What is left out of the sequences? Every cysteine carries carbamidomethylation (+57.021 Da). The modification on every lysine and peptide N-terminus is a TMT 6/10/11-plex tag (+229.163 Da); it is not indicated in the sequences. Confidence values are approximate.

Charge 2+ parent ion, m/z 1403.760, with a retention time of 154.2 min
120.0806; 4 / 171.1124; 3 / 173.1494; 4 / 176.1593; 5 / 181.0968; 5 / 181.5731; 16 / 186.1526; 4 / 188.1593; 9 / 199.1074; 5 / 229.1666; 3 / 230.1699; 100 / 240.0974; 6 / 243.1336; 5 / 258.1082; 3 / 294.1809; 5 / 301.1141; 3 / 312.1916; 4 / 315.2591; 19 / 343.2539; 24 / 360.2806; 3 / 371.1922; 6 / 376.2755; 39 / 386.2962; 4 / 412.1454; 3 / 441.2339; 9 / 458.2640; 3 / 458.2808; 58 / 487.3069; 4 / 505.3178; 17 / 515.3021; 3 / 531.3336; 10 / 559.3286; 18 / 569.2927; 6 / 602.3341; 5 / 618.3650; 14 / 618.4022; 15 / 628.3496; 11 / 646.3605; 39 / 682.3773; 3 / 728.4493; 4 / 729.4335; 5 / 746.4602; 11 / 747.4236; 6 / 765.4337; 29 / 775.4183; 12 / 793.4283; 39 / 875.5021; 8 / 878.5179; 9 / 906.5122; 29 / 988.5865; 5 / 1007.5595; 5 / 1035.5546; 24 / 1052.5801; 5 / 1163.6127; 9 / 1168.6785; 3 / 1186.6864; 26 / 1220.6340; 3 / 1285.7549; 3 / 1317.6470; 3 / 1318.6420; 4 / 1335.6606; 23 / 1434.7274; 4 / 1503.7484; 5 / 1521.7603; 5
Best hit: LDTSFLEQGDVSVPTLEQLEK
P(correct): 99%
Competing matches: n/a
Mods: only the fixed ones | Elemental formula: C119[13C]8H206N26[15N]2O42 | Explained intensity: 91% | Bond coverage: 19 of 20 | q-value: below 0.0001 | Source protein: Mevalonate kinase (Mvk, Q9R008) | Position in protein: 70-90 | Organism: Mus musculus | Stretches of unproven order: P14-T15
Fragment matches:
| m/z | ion |
|---|---|
| 376.2755 | y1 |
| 505.3178 | y2 |
| 618.4022 | y3 |
| 746.4602 | y4 |
| 875.5021 | y5 |
| 988.5865 | y6 |
| 1186.6864 | y8 |
| 1285.7549 | y9 |
| 343.2539 | b1 |
| 458.2808 | b2 |
| 559.3286 | b3 |
| 646.3605 | b4 |
| 793.4283 | b5 |
| 906.5122 | b6 |
| 1035.5546 | b7 |
| 1163.6127 | b8 |
| 1220.6340 | b9 |
| 1335.6606 | b10 |
| 1434.7274 | b11 |
| 1521.7603 | b12 |
| 487.3069 | y2-18 |
| 728.4493 | y4-18 |
| 729.4335 | y4-17 |
| 1168.6785 | y8-18 |
| 628.3496 | b4-18 |
| 775.4183 | b5-18 |
| 1317.6470 | b10-18 |
| 1318.6420 | b10-17 |
| 1503.7484 | b12-18 |
| 315.2591 | a1 |
| 531.3336 | a3 |
| 618.3650 | a4 |
| 765.4337 | a5 |
| 878.5179 | a6 |
| 1007.5595 | a7 |
| 171.1124 | int PT-28 |
| 181.0968 | int PT-18 |
| 199.1074 | int PT |
| 240.0974 | int EQ-18 |
| 243.1336 | int LE |
| 258.1082 | int EQ |
| 294.1809 | int PTL-18 |
| 301.1141 | int QGD |
| 312.1916 | int PTL |
| 371.1922 | int LEQ |
| 441.2339 | int PTLE |
| 569.2927 | int PTLEQ |
| 682.3773 | int PTLEQL |
| 120.0806 | imm(F) |
| 230.1699 | intact tag |

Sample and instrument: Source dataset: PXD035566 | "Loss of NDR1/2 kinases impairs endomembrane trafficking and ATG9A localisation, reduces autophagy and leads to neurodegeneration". The biological material was derived from Mus musculus. Recorded for this sample: strain: C57BL/6J background; material: hippocampus; time: postnatal day 20; extract: total proteome (phospho-enrichment flow-through), high-pH reversed-phase fraction; tmt mix: 5 control and 5 Ndr1/2 double knockout hippocampi; fraction: high-pH fraction 4. Cleavage enzyme: trypsin. Acquisition: HCD on Orbitrap Eclipse.